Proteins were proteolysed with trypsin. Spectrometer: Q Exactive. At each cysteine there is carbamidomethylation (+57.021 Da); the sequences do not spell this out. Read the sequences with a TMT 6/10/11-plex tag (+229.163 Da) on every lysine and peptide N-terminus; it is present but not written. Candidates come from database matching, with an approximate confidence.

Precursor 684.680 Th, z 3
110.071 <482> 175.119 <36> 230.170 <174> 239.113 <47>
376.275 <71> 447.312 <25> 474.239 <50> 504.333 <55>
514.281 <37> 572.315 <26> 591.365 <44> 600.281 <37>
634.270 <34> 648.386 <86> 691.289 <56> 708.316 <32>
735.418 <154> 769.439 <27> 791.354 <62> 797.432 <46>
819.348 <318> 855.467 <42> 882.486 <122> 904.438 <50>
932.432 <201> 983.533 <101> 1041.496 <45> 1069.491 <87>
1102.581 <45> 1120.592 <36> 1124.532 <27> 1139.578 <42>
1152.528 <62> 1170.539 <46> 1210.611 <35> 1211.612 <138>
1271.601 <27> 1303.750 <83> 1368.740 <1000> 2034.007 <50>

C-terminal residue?
It is lysine (K).

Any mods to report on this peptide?
No, none.

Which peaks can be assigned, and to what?
376.275 → y1 +K
447.312 → y2 +A
504.333 → y3 +G
591.365 → y4 +S
648.386 → y5 +G
735.418 → y6 +S
882.486 → y7 +F
983.533 → y8 +T
1120.592 → y9 +H
474.239 → b2 +ED
634.270 → b3 +C
691.289 → b4 +G
819.348 → b5 +Q
932.432 → b6 +I
1069.491 → b7 +H
1170.539 → b8 +T
1102.581 → y9-H2O
1152.528 → b8-H2O
791.354 → a5
904.438 → a6
1041.496 → a7
239.113 → internal HT
110.071 → imm. H
230.170 → tag ion

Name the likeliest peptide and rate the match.
EDCGQIHTFSGSGAK (prob. 99%)